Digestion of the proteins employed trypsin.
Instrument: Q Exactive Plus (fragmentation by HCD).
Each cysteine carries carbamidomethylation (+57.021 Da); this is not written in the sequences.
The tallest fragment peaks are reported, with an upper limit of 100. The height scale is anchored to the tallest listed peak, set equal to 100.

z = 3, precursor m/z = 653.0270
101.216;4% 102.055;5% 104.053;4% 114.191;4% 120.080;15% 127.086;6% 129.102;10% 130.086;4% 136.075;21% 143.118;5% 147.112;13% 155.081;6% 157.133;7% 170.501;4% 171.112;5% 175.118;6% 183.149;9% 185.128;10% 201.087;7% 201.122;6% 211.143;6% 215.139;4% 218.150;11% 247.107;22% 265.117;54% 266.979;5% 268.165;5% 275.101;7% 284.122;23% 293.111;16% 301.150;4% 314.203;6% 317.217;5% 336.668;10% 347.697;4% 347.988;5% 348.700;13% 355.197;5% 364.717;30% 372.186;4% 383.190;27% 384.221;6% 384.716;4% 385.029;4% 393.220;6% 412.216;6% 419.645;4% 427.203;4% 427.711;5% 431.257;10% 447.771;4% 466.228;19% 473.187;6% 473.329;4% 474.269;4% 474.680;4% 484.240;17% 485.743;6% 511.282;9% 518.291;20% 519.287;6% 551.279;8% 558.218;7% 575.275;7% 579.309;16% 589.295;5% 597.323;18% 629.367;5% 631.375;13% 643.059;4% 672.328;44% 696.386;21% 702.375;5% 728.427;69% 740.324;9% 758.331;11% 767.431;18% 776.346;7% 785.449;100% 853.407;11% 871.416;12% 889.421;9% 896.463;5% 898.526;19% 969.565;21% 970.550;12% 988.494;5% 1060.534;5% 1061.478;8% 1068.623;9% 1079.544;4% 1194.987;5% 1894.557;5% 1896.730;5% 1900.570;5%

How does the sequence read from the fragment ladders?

The precursor ion (m/z 653.0270, charge 3+) has a neutral mass of 1956.059 Da.

Beginning at water plus a proton (19.018), read the y ions from the C-terminus:
y1 147.112: +128.094 = K
y2 218.150: +71.038 = A
y3 317.217: +99.067 = V
y4 431.257: +114.040 = N
y5 518.291: +87.034 = S
y6 631.375: +113.084 = L/I
y7 728.427: +97.052 = P
y8 785.449: +57.022 = G
y9 898.526: +113.077 = L/I
y10 969.565: +71.039 = A
Taking the last y ion from MH+ leaves 987.50 = an unread stretch

The b-ion series, read from the N-terminus, with a start of 1.007 (one proton):
b2 293.111: +292.104 = a gap that fits E + Y (order open)
b ion 776.346: +483.235 = an unread stretch
b ion 889.421: +113.075 = L/I
b ion 988.494: +99.073 = V

So far the sequence reads [gap 292.104][gap 483.235]LVALGPLSNVAK, with masses in place of the unread parts. Each L may be isoleucine.

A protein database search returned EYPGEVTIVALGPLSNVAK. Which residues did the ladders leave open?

EY accounts for the 292.104 gap (calc. 292.106).
PGEVT accounts for the 483.235 gap (calc. 483.233).
Calculated mass 1956.057 Da; observed 1956.059 Da.

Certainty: confident, 99%
Identified fragments: 147.112 [y1+], 218.150 [y2+], 317.217 [y3+], 431.257 [y4+], 518.291 [y5+], 631.375 [y6+], 728.427 [y7+], 364.717 [y7++], 785.449 [y8+], 898.526 [y9+], 969.565 [y10+], 293.111 [b2+], 776.346 [b7+], 889.421 [b8+], 988.494 [b9+], 129.102 [y1-H2O+], 130.086 [y1-NH3+], 201.122 [y2-NH3+], 767.431 [y8-H2O+], 384.221 [y8-H2O++], 384.716 [y8-NH3++], 275.101 [b2-H2O+], 558.218 [b5-H2O+], 758.331 [b7-H2O+], 871.416 [b8-H2O+], 102.055 [a1+], 265.117 [a2+], 127.086 [internal-PG-CO], 143.118 [internal-VA-CO], 155.081 [internal-PG], 157.133 [internal-AL-CO], 171.112 [internal-VA], 183.149 [internal-PL-CO], 185.128 [internal-AL], 211.143 [internal-PL], 215.139 [internal-TI], 268.165 [internal-LGP], 284.122 [internal-PGE], 301.150 [internal-SNV], 314.203 [internal-VTI], 355.197 [internal-GPLS], 372.186 [internal-SNVA], 383.190 [internal-PGEV], 412.216 [internal-PLSN], 484.240 [internal-PGEVT], 511.282 [internal-PLSNV], 597.323 [internal-PGEVTI], 136.075 [imm Y]